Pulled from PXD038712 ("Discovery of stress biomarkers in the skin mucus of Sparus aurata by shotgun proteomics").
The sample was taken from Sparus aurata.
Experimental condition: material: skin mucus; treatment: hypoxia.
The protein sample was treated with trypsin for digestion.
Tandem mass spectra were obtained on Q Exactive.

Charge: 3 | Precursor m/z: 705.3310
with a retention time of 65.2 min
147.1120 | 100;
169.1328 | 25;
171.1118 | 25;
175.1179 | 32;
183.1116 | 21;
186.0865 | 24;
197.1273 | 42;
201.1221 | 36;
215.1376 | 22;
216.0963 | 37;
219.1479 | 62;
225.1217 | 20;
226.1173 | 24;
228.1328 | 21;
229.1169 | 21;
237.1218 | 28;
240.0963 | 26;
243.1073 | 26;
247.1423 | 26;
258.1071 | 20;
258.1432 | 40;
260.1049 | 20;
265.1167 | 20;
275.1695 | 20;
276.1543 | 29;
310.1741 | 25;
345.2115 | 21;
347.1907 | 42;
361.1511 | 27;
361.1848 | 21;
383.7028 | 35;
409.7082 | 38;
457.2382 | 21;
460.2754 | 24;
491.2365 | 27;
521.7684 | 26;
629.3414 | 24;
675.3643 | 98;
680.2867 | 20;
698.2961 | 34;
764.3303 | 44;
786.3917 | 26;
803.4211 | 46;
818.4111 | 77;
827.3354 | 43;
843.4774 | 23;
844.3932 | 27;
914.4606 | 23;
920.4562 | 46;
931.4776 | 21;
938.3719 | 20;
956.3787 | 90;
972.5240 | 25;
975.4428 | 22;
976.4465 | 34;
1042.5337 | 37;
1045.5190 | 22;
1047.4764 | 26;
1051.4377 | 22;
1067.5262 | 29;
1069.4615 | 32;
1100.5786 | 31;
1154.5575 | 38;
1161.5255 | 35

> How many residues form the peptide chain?
Its length is 18 residues.

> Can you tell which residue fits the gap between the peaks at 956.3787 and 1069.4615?
The residue mass of leucine or isoleucine (L/I) is 113.0841, which matches the gap of 113.0828.

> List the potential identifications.
[Gln->pyro-Glu]-QLDDKDEEINQQSQLAEK
Reliability: confident, 99%
Alternatives: none close

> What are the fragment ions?
y1 at 147.11, a2 at 197.13, b2 at 225.12, y2-H2O at 258.14, y2 at 276.15, y3 at 347.19, y8-H2O++ at 457.24, y4 at 460.28, y6 at 675.36, b6-H2O at 680.29, b6 at 698.30, y7-NH3 at 786.39, y7 at 803.42, b7 at 827.34, y8-NH3 at 914.46, y8 at 931.48, b8-H2O at 938.37, b8 at 956.38, b17-H2O++ at 975.44, y9 at 1045.52, b9 at 1069.46
Further peaks fit a co-eluting peptide: GAQSFSTQLGQMR, charge 2, m/z 705.84; its peaks: y1 at 175.12, y4 at 491.24, y8 at 920.46, y9 at 1067.53, y10 at 1154.56